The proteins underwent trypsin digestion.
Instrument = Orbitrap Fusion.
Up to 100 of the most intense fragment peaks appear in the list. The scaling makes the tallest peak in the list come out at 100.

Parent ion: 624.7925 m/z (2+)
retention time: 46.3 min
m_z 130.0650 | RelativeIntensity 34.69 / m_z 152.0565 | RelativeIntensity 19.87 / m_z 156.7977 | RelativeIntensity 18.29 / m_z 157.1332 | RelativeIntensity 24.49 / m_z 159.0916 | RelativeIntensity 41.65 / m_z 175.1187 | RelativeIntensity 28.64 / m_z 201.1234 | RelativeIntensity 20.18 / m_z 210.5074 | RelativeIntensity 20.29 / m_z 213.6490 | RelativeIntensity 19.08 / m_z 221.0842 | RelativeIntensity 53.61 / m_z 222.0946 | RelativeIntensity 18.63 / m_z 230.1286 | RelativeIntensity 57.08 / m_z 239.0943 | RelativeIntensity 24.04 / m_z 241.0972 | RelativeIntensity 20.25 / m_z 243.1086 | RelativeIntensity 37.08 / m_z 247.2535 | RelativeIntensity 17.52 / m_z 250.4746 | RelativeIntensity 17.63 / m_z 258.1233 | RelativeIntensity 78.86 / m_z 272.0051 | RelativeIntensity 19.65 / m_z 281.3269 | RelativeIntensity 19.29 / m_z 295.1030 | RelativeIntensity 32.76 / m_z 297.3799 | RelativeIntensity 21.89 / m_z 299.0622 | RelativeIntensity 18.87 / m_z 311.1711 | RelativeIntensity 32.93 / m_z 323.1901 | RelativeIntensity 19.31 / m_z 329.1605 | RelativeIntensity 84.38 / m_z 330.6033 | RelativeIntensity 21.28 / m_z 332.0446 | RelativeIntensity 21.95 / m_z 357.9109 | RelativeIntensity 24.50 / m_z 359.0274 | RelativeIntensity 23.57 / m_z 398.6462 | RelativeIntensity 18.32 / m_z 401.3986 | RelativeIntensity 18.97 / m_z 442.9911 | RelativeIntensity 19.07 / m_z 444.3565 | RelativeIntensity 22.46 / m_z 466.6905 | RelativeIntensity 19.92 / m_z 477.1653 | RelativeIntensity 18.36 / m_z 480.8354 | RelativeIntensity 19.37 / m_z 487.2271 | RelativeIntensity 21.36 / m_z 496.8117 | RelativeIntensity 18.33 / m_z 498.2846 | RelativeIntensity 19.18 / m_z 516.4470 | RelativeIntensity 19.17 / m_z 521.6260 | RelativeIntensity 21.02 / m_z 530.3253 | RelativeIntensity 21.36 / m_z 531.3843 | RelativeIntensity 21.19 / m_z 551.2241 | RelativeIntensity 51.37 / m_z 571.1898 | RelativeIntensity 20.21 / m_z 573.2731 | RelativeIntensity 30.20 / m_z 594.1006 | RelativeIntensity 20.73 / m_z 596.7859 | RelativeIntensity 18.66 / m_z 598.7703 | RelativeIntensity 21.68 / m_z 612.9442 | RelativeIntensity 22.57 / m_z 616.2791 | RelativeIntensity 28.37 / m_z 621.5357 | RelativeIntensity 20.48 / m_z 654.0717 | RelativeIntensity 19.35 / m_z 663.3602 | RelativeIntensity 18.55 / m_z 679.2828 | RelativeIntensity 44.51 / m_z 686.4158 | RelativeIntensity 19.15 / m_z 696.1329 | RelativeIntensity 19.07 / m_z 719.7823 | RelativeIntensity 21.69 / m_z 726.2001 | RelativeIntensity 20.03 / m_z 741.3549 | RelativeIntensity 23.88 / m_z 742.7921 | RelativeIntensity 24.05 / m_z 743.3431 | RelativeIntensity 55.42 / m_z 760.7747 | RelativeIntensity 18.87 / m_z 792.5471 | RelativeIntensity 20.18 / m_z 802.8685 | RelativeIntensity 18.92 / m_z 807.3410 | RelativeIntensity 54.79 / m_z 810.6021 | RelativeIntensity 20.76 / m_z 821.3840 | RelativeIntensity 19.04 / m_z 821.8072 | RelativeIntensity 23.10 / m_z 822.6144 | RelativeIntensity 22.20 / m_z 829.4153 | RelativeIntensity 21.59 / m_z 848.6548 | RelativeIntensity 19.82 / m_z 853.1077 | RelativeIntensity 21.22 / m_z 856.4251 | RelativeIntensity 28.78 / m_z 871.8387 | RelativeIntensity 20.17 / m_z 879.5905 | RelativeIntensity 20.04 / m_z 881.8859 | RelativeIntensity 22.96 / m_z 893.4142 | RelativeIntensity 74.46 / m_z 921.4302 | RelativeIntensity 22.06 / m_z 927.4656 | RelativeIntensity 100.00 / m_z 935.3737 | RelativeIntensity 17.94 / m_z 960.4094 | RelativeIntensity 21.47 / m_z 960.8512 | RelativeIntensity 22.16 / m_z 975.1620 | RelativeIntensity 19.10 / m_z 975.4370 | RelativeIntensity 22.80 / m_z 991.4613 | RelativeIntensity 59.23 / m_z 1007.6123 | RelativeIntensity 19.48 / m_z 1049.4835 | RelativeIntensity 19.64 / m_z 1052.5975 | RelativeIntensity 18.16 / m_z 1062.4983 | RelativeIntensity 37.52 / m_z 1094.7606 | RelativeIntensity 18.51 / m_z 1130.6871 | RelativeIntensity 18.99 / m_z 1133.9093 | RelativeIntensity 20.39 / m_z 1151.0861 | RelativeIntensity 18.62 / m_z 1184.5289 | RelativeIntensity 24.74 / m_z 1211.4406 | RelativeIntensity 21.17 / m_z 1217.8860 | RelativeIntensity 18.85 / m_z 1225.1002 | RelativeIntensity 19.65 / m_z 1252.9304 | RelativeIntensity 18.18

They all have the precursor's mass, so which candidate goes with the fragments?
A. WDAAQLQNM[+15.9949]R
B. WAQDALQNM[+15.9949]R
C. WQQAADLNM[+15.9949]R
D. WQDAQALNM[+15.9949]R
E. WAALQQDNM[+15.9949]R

Answer: E
The b and y ions that match come to 2 for A, 4 for B, 2 for C, 2 for D and 8 for E.

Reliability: very strong
Labelled peaks:
159.0916 Imm-W
175.1187 y1
230.1286 a2
258.1233 b2
329.1605 b3
487.2271 y8-18^2+
551.2241 y4
616.2791 precursor-17^2+
679.2828 y5
743.3431 y6-64
807.3410 y6
856.4251 y7-64
927.4656 y8-64
991.4613 y8
1062.4983 y9